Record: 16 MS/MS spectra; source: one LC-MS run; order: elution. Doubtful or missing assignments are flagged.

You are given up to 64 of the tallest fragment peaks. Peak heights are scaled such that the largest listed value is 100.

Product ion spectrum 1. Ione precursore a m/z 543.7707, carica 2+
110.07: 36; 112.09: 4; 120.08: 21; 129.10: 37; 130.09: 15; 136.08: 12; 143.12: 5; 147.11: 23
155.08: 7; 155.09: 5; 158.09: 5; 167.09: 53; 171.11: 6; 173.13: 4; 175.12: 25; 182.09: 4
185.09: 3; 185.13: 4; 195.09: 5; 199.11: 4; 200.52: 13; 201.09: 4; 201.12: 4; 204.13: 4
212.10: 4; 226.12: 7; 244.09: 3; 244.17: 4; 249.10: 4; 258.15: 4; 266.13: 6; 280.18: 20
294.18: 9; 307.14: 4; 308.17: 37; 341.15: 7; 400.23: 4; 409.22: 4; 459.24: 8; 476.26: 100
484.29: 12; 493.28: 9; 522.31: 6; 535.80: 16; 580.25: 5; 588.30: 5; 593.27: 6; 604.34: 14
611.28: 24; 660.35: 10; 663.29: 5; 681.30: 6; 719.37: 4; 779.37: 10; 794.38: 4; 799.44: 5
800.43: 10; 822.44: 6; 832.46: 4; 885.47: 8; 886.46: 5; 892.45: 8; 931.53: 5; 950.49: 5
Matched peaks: {"175.12": "y1", "476.26": "y4", "779.37": "y7", "892.45": "y8", "308.17": "b2", "409.22": "b3", "611.28": "b5", "158.09": "y1-NH3", "459.24": "y4-NH3", "593.27": "b5-H2O", "167.09": "a1", "280.18": "a2", "155.08": "int. PG", "110.07": "imm H", "112.09": "imm R-NH3", "120.08": "imm F"}
Sequences that fit:
1. H[Carbamidomethyl]LTSDPGFR: 0.50
2. [Carbamidomethyl]-HLTSDPGFR: 0.40
Too few site-determining ions to place the modification firmly.
Protein match: Uncharacterized protein (GEV33_006484, A0A8J6LE66) | Position in protein: 49-57

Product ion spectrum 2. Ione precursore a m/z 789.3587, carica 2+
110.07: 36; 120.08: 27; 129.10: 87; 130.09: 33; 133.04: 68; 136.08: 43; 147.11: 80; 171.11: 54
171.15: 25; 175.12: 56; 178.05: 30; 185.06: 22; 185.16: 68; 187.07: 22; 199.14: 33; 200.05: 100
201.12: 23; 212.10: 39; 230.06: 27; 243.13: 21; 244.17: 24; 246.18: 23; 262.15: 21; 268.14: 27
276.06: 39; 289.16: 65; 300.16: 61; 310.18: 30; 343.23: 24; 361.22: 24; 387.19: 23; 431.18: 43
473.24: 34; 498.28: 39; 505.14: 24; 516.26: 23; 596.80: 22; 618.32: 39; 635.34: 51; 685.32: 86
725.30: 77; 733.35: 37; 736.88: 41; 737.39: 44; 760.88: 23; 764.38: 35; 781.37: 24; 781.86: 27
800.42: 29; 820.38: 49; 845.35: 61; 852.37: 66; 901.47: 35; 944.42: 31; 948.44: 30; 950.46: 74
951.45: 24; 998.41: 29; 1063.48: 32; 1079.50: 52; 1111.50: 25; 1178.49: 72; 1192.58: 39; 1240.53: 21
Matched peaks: {"175.12": "y1", "289.16": "y2", "618.32": "y5", "733.35": "y6", "820.38": "y7", "948.44": "y8", "1178.49": "y10", "171.11": "b2", "300.16": "b3"}
Sequences that fit:
1. LGEVDDQSDTLDNR as its M+1 isotope: 0.99
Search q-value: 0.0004 | Protein match: Regucalcin (GEV33_010963, A0A8J6HCQ4) | Position in protein: 2162-2175

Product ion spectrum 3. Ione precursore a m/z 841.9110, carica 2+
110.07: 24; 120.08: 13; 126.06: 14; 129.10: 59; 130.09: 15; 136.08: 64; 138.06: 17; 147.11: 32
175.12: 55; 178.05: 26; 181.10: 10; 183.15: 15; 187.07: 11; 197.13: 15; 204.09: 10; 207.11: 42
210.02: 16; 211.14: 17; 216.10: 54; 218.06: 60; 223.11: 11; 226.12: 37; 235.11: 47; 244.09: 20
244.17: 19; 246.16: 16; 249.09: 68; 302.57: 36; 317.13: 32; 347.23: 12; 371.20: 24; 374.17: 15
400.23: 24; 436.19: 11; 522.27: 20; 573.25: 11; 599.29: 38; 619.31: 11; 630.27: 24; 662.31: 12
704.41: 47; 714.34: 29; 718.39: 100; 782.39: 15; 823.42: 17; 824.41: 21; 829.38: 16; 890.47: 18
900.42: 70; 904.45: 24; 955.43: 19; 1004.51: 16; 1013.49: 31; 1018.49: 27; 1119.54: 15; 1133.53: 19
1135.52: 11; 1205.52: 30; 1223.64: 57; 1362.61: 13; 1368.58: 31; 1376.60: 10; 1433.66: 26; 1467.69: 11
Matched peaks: {"175.12": "y1", "400.23": "y3", "714.34": "y6", "829.38": "y7", "900.42": "y8", "1013.49": "y9", "1223.64": "y11", "216.10": "b2", "782.39": "b7", "1362.61": "b13-NH3"}
Sequences that fit:
1. SQQDPLIADENAPQR as its M+1 isotope: 0.99
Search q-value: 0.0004 | Protein match: Peptide-N(4)-(N-acetyl-beta-glucosaminyl)asparagine amidase (GEV33_011103, A0A8J6LA29) | Position in protein: 900-914

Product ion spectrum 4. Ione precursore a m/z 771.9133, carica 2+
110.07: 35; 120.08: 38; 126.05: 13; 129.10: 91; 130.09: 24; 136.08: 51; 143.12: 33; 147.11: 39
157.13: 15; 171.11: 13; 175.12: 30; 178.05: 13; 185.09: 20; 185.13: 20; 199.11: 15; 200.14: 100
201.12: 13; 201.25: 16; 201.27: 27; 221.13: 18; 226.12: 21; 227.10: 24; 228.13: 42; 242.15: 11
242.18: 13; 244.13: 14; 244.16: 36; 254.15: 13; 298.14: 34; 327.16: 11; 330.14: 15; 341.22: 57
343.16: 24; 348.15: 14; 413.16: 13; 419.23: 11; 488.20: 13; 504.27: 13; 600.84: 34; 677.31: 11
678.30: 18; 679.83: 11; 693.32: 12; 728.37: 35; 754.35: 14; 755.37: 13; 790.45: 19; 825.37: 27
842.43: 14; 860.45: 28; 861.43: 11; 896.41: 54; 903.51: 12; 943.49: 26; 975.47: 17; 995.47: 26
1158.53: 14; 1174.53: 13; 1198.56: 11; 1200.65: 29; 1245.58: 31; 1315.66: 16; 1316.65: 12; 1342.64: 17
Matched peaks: {"147.11": "y1", "244.16": "y2", "341.22": "y3", "504.27": "y4", "790.45": "y7", "1200.65": "y11", "600.84": "y11^2", "228.13": "b2", "343.16": "b3", "129.10": "y1-H2O", "130.09": "y1-NH3", "200.14": "a2", "298.14": "int. PEA", "413.16": "int. DPEA", "136.08": "imm Y"}
Sequences that fit:
1. [Carbamidomethyl]-GLDPEALTGKYPPK: 0.65

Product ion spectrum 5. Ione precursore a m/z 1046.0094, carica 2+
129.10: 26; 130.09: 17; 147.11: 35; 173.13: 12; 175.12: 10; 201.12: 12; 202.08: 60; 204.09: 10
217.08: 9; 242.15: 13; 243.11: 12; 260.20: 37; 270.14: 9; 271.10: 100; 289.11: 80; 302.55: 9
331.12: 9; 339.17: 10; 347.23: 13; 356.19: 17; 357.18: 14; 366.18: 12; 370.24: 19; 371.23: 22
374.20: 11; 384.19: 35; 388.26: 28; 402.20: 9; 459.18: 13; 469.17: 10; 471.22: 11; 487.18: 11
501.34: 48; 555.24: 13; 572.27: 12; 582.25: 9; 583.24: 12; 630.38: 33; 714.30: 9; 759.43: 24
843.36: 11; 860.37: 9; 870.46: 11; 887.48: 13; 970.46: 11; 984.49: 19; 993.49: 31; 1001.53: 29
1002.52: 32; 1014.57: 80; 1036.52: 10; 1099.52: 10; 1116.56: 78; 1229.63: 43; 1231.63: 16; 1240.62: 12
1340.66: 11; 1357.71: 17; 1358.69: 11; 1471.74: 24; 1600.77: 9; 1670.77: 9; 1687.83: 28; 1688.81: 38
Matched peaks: {"147.11": "y1", "260.20": "y2", "388.26": "y3", "501.34": "y4", "630.38": "y5", "759.43": "y6", "887.48": "y7", "1001.53": "y8", "1116.56": "y9", "1229.63": "y10", "1357.71": "y11", "1471.74": "y12", "1600.77": "y13", "1687.83": "y14", "202.08": "b2", "289.11": "b3", "402.20": "b4", "860.37": "b8", "129.10": "y1-H2O", "130.09": "y1-NH3", "370.24": "y3-H2O", "371.23": "y3-NH3", "870.46": "y7-NH3", "984.49": "y8-NH3", "1099.52": "y9-NH3", "1340.66": "y11-NH3", "1670.77": "y14-NH3", "271.10": "b3-H2O", "384.19": "b4-H2O", "471.22": "b5-H2O", "714.30": "b7-H2O", "374.20": "a4", "173.13": "int. SI-CO", "201.12": "int. SI", "217.08": "int. SE", "242.15": "int. QI", "243.11": "int. NQ", "331.12": "int. SEN", "356.19": "int. NQI", "357.18": "int. QID", "459.18": "int. SENQ", "487.18": "int. DNQE"}
Sequences that fit:
1. SNSISENQIDNQEELQIK as its M+2 isotope: 0.99
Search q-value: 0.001 | Protein match: Uncharacterized protein (GEV33_006969, A0A8J6HK50) | Position in protein: 248-265

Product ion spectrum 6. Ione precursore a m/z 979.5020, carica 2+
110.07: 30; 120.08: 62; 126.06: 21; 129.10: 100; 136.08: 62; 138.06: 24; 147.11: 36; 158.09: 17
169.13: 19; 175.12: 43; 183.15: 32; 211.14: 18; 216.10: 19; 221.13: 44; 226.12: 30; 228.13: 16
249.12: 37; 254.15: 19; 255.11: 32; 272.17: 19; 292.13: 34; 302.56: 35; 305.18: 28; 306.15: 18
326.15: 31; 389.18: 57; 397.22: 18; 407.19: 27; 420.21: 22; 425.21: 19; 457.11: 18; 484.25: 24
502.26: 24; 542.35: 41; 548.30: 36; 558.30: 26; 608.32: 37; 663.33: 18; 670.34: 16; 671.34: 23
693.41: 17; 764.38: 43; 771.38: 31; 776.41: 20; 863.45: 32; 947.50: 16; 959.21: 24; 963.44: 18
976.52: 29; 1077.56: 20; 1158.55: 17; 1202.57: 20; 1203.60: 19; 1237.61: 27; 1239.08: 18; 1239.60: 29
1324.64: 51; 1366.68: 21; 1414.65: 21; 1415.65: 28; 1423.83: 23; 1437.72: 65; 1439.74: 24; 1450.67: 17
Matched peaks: {"147.11": "y1", "305.18": "y3", "420.21": "y4", "548.30": "y5", "663.33": "y6", "764.38": "y7", "863.45": "y8", "976.52": "y9", "1077.56": "y10", "1237.61": "y11", "1324.64": "y12", "1437.72": "y13", "249.12": "b2", "306.15": "b3", "407.19": "b4", "129.10": "y1-H2O", "389.18": "b4-H2O", "502.26": "b5-H2O", "221.13": "a2", "120.08": "imm F"}
Sequences that fit:
1. TFGTILSC[Carbamidomethyl]TIVTDKDTGK as its M+1 isotope: 0.99
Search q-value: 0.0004 | Protein match: RRM domain-containing protein (GEV33_013649, A0A8J6H6V5) | Position in protein: 133-150

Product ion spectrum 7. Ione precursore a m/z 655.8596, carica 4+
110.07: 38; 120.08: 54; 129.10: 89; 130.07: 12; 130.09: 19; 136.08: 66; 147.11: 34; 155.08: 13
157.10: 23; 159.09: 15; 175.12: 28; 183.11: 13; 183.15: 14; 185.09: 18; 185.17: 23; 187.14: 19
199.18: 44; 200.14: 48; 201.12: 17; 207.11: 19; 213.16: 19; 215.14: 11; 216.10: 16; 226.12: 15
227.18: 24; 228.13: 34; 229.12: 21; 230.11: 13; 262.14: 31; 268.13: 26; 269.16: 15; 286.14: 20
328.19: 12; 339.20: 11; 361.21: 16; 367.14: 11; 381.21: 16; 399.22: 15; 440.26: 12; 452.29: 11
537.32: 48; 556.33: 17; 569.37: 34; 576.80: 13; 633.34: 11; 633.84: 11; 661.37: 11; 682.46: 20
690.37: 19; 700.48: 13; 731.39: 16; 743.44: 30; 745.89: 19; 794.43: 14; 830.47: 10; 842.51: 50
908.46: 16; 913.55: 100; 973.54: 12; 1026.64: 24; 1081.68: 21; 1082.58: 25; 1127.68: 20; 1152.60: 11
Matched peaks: {"147.11": "y1", "262.14": "y2", "361.21": "y3", "731.39": "y6", "830.47": "y7", "1152.60": "y10", "576.80": "y10^2", "633.34": "y11^2", "690.37": "y12^2", "569.37": "b5", "682.46": "b6", "129.10": "y1-H2O", "130.09": "y1-NH3", "745.89": "y13-NH3^2", "452.29": "b4-H2O", "440.26": "b8-H2O^2", "328.19": "int. VEV", "110.07": "imm H", "633.84": "y11^2+i"}
Sequences that fit:
1. KIVEVLNTNTQNLANHVQEIVDK as its M+1 isotope: 0.90
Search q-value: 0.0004

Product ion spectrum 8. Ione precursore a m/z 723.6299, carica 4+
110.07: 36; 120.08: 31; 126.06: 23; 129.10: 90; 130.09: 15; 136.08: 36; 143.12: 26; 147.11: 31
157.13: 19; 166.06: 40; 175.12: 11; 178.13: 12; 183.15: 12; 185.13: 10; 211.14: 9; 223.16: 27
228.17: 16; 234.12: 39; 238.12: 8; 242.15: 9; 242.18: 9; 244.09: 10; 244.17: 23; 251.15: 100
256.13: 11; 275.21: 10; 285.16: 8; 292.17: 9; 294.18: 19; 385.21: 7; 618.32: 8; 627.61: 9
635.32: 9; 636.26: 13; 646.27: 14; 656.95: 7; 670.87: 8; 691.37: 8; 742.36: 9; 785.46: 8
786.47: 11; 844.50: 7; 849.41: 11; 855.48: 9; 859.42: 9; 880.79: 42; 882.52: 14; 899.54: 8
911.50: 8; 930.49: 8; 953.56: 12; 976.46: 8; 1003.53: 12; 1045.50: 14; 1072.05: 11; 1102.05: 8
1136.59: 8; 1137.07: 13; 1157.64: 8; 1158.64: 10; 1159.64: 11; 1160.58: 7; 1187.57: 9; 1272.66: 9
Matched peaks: {"147.11": "y1", "275.21": "y2", "1157.64": "y9", "1272.66": "y10", "1003.53": "y16^2", "1072.05": "y17^2", "1136.59": "y18^2", "880.79": "y22^3", "251.15": "b2", "129.10": "y1-H2O", "130.09": "y1-NH3", "223.16": "a2", "238.12": "int. PSA-H2O", "256.13": "int. PSA", "635.32": "int. PSALEH", "110.07": "imm H", "120.08": "imm F", "136.08": "imm Y", "1158.64": "y9+i"}
Sequences that fit:
1. LHPSALEHFETSLRDPAFYQLYKK as its M+1 isotope: 0.90
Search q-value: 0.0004

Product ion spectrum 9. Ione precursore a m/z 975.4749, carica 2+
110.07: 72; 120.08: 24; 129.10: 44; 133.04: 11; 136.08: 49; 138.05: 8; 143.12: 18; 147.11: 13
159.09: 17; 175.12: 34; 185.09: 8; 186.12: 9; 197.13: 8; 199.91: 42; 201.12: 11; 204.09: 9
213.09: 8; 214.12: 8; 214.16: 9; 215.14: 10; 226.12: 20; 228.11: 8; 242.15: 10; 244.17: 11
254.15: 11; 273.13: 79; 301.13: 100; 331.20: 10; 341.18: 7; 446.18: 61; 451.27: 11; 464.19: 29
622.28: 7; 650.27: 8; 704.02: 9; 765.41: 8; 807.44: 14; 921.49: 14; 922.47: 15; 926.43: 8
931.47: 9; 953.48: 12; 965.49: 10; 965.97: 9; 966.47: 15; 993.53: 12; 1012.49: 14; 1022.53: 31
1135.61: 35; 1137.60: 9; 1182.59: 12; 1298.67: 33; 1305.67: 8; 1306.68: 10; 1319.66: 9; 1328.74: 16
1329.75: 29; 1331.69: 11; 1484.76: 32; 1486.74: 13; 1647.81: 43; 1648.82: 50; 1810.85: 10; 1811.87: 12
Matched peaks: {"175.12": "y1", "451.27": "y3", "807.44": "y7", "1022.53": "y9", "1135.61": "y10", "1298.67": "y11", "1484.76": "y12", "1647.81": "y13", "301.13": "b2", "464.19": "b3", "650.27": "b4", "446.18": "b3-H2O", "273.13": "a2", "622.28": "a4", "197.13": "int. LT-H2O", "215.14": "int. LT", "110.07": "imm H", "136.08": "imm Y", "159.09": "imm W", "1648.82": "y13+i"}
Sequences that fit:
1. HYYWYLTNGGIEYLR as its M+2 isotope: 0.99
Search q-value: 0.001 | Protein match: Plectin/eS10 N-terminal domain-containing protein (GEV33_002572, A0A8J6LFX3) | Position in protein: 64-78

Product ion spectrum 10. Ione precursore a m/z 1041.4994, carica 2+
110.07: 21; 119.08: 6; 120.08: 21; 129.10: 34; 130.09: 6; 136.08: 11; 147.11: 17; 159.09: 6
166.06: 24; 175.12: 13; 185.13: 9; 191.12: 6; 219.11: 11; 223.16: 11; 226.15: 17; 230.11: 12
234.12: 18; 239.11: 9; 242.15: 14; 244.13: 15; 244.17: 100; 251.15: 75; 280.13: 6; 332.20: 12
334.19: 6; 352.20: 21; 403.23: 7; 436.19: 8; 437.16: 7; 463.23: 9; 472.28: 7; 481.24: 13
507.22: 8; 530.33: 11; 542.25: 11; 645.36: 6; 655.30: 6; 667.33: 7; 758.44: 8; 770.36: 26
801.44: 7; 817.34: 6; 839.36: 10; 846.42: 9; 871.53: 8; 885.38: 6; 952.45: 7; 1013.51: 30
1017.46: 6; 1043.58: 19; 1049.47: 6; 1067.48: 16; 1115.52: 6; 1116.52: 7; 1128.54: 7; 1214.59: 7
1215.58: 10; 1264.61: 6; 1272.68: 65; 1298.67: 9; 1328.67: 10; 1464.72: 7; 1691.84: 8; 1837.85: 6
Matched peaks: {"147.11": "y1", "244.17": "y2", "472.28": "y4", "801.44": "y7", "1013.51": "y9", "1128.54": "y10", "251.15": "b2", "352.20": "b3", "481.24": "b4", "667.33": "b5", "839.36": "b7", "952.45": "b8", "1067.48": "b9", "129.10": "y1-H2O", "130.09": "y1-NH3", "226.15": "y2-H2O", "334.19": "b3-H2O", "463.23": "b4-H2O", "1049.47": "b9-H2O", "223.16": "a2", "239.11": "int. HT", "542.25": "int. PDTLD", "110.07": "imm H", "159.09": "imm W"}
Sequences that fit:
1. IHTEWGDIDPDTLDIDPK as its M+2 isotope: 0.99
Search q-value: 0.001 | Protein match: Moesin/ezrin/radixin homolog 1 (GEV33_008956, A0A8J6LA58) | Position in protein: 2889-2906

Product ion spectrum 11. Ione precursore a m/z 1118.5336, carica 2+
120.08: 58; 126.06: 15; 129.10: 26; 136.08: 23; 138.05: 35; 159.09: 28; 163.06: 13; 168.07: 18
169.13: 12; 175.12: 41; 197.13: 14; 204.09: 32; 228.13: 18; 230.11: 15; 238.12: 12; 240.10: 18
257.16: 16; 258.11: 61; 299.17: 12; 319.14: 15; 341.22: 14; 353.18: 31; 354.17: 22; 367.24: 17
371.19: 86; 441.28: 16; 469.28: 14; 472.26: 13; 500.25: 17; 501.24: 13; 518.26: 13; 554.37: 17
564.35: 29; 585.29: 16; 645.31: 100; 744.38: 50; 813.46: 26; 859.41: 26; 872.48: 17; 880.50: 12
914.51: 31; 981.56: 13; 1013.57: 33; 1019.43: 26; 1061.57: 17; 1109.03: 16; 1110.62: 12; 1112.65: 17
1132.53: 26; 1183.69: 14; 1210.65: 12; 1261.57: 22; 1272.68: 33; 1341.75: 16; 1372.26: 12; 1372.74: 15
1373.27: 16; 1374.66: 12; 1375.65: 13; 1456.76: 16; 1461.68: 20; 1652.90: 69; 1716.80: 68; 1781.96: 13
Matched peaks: {"175.12": "y1", "645.31": "y5", "744.38": "y6", "859.41": "y7", "1019.43": "y8", "1132.53": "y9", "1261.57": "y10", "1374.66": "y11", "1461.68": "y12", "1716.80": "y15", "258.11": "b2", "371.19": "b3", "518.26": "b4", "1375.65": "b12", "257.16": "y2-NH3", "240.10": "b2-H2O", "353.18": "b3-H2O", "354.17": "b3-NH3", "500.25": "b4-H2O", "230.11": "a2", "1109.03": "precursor-NH3^2", "169.13": "int. VP-CO", "197.13": "int. VP", "585.29": "int. PSASLE", "120.08": "imm F"}
Sequences that fit:
1. QELFPSASLELC[Carbamidomethyl]DVPC[Carbamidomethyl]NVR as its M+2 isotope: 0.99
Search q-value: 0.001 | Protein match: Cadherin domain-containing protein (GEV33_007930, A0A8J6HHH4) | Position in protein: 218-236

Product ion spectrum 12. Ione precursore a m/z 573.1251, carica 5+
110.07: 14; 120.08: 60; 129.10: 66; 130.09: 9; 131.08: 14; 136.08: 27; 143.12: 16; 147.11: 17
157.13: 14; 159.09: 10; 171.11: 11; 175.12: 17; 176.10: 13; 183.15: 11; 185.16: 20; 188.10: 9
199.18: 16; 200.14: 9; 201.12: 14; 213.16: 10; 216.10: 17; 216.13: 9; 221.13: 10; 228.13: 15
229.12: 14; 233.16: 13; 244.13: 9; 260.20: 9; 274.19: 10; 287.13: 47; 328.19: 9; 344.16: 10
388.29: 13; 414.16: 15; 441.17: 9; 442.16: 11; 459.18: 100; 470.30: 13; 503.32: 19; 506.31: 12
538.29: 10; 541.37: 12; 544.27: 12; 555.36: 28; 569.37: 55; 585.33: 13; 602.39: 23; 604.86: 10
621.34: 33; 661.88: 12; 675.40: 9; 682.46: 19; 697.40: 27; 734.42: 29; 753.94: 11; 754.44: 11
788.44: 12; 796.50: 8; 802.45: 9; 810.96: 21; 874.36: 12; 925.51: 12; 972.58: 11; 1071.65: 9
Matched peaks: {"147.11": "y1", "260.20": "y2", "388.29": "y3", "503.32": "y4", "602.39": "y5", "972.58": "y8", "1071.65": "y9", "604.86": "y10^2", "661.88": "y11^2", "697.40": "y12^2", "753.94": "y13^2", "810.96": "y14^2", "925.51": "y16^2", "470.30": "b4", "569.37": "b5", "682.46": "b6", "796.50": "b7", "734.42": "b13^2", "129.10": "y1-H2O", "130.09": "y1-NH3", "802.45": "y14-NH3^2", "541.37": "a5", "328.19": "int. VEV", "344.16": "int. NTQ", "110.07": "imm H", "754.44": "y13^2+i"}
Sequences that fit:
1. KIVEVLNTNTQNLANHVQEIVDKLK as its M+1 isotope: 0.98
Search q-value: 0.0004

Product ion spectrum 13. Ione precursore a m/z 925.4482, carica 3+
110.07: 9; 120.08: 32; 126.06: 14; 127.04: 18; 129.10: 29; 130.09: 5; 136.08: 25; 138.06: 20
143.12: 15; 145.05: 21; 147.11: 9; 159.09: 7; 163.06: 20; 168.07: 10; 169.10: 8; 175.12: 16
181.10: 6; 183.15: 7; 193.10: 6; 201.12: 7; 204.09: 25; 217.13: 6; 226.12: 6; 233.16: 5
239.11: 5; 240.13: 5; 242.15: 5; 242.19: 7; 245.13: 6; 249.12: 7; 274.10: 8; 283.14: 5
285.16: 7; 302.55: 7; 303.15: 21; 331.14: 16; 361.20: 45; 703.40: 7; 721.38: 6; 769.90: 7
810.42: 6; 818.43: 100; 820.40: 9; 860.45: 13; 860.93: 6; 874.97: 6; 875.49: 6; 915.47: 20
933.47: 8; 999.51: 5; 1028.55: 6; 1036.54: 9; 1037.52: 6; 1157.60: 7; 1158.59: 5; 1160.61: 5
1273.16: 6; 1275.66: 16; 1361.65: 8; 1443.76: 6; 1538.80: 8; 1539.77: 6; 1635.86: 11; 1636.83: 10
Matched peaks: {"175.12": "y1", "361.20": "y2", "703.40": "y5", "818.43": "y6", "915.47": "y7", "1028.55": "y8", "1157.60": "y9", "721.38": "y12^2", "1538.80": "y13", "769.90": "y13^2", "1635.86": "y14", "874.97": "y15^2", "274.10": "b3", "283.14": "int. PAN", "285.16": "int. ANV", "120.08": "imm F", "159.09": "imm W"}
Sequences that fit:
1. SGESDDSVTFLPPANVELPDKVDWR as its M+1 isotope: 0.99
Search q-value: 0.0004

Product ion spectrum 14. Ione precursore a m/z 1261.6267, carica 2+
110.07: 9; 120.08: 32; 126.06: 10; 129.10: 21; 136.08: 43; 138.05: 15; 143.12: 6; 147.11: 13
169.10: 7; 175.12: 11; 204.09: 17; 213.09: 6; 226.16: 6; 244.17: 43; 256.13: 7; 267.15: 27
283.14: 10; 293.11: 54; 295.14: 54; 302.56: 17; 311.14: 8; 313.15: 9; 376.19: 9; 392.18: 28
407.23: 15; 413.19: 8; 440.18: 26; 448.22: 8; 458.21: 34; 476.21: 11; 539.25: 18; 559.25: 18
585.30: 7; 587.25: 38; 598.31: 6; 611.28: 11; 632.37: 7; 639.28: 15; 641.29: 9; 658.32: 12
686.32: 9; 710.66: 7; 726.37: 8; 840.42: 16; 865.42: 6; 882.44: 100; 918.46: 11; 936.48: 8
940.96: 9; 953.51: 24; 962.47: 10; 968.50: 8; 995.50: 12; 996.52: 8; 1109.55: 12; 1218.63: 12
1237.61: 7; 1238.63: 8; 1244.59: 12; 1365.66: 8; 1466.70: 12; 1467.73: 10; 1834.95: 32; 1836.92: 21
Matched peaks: {"147.11": "y1", "244.17": "y2", "407.23": "y3", "882.44": "y7", "995.50": "y8", "1109.55": "y9", "1237.61": "y10", "1365.66": "y11", "1466.70": "y12", "1834.95": "y16", "295.14": "b2", "458.21": "b3", "587.25": "b4", "686.32": "b5", "1836.92": "b16", "129.10": "y1-H2O", "226.16": "y2-H2O", "865.42": "y7-NH3", "267.15": "a2", "559.25": "a4", "658.32": "a5", "169.10": "int. PA", "256.13": "int. PAS", "283.14": "int. FY-CO", "293.11": "int. YE", "311.14": "int. FY", "313.15": "int. PTN", "392.18": "int. YEV", "440.18": "int. FYE", "476.21": "int. PTNY", "539.25": "int. FYEV", "639.28": "int. PTNYY", "120.08": "imm F", "136.08": "imm Y"}
Sequences that fit:
1. FFYEVPASLTQQNIPTNYYPK as its M+2 isotope: 0.99
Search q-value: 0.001 | Protein match: C2H2-type domain-containing protein (GEV33_007943, A0A8J6HHN7) | Position in protein: 131-151

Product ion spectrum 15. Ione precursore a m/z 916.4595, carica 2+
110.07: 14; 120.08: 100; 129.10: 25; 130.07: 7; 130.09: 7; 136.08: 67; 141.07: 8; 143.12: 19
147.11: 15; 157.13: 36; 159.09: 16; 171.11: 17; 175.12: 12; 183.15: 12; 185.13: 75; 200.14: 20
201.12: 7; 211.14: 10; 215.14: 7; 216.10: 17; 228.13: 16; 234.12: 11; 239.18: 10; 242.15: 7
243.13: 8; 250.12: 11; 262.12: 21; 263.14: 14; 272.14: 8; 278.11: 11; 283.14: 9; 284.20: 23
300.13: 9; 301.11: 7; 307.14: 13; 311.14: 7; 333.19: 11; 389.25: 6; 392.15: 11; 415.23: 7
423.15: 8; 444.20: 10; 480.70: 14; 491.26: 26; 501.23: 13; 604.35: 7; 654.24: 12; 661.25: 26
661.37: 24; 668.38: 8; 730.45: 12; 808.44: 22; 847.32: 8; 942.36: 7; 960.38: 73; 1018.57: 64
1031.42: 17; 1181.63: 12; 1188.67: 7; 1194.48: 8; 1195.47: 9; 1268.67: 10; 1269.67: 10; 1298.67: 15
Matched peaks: {"147.11": "y1", "333.19": "y2", "491.26": "y4", "604.35": "y5", "661.37": "y6", "808.44": "y7", "1018.57": "y9", "1181.63": "y10", "1268.67": "y11", "262.12": "b2", "129.10": "y1-H2O", "130.09": "y1-NH3", "234.12": "a2", "228.13": "int. GIG", "300.13": "int. NGQ", "415.23": "int. PIFG", "120.08": "imm F", "136.08": "imm Y", "159.09": "imm W", "1269.67": "y11+i"}
Sequences that fit:
1. FNNGQSYPIFGIGTWK as its M+3 isotope: 0.98
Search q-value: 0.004 | Protein match: NADP-dependent oxidoreductase domain-containing protein (GEV33_014433, A0A8J6L751) | Position in protein: 9-24

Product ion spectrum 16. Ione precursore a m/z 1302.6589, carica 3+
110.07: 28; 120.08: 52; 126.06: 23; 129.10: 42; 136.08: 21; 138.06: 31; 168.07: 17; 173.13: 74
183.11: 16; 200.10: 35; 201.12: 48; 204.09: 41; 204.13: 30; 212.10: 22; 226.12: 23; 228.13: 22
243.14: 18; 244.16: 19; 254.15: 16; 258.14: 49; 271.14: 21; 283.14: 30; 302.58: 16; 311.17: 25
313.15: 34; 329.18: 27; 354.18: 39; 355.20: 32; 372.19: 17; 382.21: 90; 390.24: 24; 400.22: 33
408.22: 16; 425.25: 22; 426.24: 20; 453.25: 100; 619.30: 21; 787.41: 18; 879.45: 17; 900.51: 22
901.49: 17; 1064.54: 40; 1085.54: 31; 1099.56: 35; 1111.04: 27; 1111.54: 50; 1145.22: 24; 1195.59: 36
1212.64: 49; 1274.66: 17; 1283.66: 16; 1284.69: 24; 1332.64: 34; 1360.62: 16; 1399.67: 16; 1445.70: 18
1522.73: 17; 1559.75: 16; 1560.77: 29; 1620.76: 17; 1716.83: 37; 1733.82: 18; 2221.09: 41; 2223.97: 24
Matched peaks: {"204.13": "y2", "390.24": "y4", "619.30": "y6", "879.45": "y8", "1064.54": "y10", "1195.59": "y11", "1332.64": "y12", "1445.70": "y13", "1559.75": "y14", "2221.09": "y20", "1111.04": "y20^2", "1560.77": "y27^2", "1716.83": "y30^2", "201.12": "b2", "258.14": "b3", "329.18": "b4", "400.22": "b5", "129.10": "y1-H2O", "183.11": "b2-H2O", "311.17": "b4-H2O", "382.21": "b5-H2O", "453.25": "b6-H2O", "173.13": "a2", "200.10": "int. GAA", "212.10": "int. PN", "228.13": "int. NI", "271.14": "int. GAAA", "283.14": "int. APN", "313.15": "int. PNT", "354.18": "int. AAPN", "426.24": "int. NTPL", "110.07": "imm H", "120.08": "imm F", "136.08": "imm Y", "1111.54": "y20^2+i"}
Sequences that fit:
1. TVGAAAPNTPLLYYHIPSYTNVNIHMGQFLNDSVGK as its M+3 isotope: 0.90
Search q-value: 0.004 | Protein match: N-acetylneuraminate lyase (GEV33_004744, A0A8J6LFD9) | Position in protein: 127-162

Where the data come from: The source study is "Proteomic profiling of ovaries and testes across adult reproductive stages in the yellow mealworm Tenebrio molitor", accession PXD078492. The specimen is from Tenebrio molitor. The study profiles the proteomes of adult yellow mealworm gonads to follow reproductive ageing. Ovaries and testes were taken from one eclosion cohort at 1, 20 and 50 days after eclosion: newly emerged adults, peak oviposition and post-peak. Gonad proteins digested to peptides; EASY-nLC 1200 with C18 trap and 15 cm analytical column, 120-min gradient, Q Exactive HF, data-dependent acquisition. Experimental condition: material: ovary; time: 1 days post-eclosion. The digesting enzyme was trypsin. Instrument used: Q Exactive HF. Fragmentation used: HCD.